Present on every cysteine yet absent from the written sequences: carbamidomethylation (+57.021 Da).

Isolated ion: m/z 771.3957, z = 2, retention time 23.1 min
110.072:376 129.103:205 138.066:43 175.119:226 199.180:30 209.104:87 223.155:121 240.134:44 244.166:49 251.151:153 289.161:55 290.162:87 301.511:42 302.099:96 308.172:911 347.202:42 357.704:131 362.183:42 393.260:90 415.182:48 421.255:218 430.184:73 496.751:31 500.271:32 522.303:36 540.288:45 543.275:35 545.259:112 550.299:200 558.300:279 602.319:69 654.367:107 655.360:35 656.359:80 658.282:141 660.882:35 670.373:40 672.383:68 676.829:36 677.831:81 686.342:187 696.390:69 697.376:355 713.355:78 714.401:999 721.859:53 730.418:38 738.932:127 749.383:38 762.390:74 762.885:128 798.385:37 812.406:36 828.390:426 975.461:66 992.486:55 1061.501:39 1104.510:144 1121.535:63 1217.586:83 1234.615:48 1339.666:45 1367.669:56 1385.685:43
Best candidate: VAHIEYDPNRTAR (99%)
Formula: C66H104N22O21
Calculated monoisotopic mass: 1540.7746 Da
Mass error: +1.4 ppm
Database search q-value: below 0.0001
Protein: Large ribosomal subunit protein uL2 (rplB, A0ABY6IB14)
Organism: Streptomyces peucetius
Precursor neutral mass: 1540.777 Da
Residues the ladder does not order: P8-R10, T11-A12
Annotated peaks:
ion	m/z
Imm-H	110.072
y1	175.119
internal-AH	209.104
internal-HI-CO	223.155
internal-HI	251.151
b3-H2O	290.162
b3	308.172
y3	347.202
y6²⁺	357.704
a4	393.260
b4	421.255
y8²⁺	496.751
a5	522.303
internal-PNRTA	540.288
b5	550.299
y11-NH3²⁺	677.831
y11²⁺	686.342
y6-H2O	696.390
y6-NH3	697.376
b6	713.355
y6	714.401
y12²⁺	721.859
precursor-H2O²⁺	762.390
precursor-NH3²⁺	762.885
y7-NH3	812.406
b7	828.390
y8-NH3	975.461
y8	992.486
y9-NH3	1104.510
y9	1121.535
y10-NH3	1217.586
y10	1234.615
b12	1367.669

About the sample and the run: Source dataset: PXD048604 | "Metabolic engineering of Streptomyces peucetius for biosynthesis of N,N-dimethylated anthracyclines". Organism: Streptomyces peucetius subsp. caesius. enzyme=trypsin. MS/MS on Q Exactive HF, fragmentation by HCD.